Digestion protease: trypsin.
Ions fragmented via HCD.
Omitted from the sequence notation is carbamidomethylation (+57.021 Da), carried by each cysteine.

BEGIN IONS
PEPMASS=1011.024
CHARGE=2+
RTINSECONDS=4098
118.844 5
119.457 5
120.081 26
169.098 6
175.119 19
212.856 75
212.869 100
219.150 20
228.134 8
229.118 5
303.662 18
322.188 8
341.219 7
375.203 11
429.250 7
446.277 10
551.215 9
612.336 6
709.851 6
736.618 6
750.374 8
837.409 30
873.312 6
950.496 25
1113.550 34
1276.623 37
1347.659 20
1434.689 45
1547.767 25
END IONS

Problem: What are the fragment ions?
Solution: 1434.689 y12 | 1276.623 y10 | 1113.550 y9 | 837.409 y7 | 120.081 F immonium | 950.496 y8 | 1547.767 y13 | 1347.659 y11 | 219.150 a2 | 175.119 y1 | 750.374 y6 | 322.188 y2 | 228.134 internal GGL | 341.219 internal GGLL

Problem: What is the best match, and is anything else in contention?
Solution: FVGGLLSAYYLSGEEIFR
Match confidence: 0.99
Alternatives: n/a

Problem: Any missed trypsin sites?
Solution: Count: 0.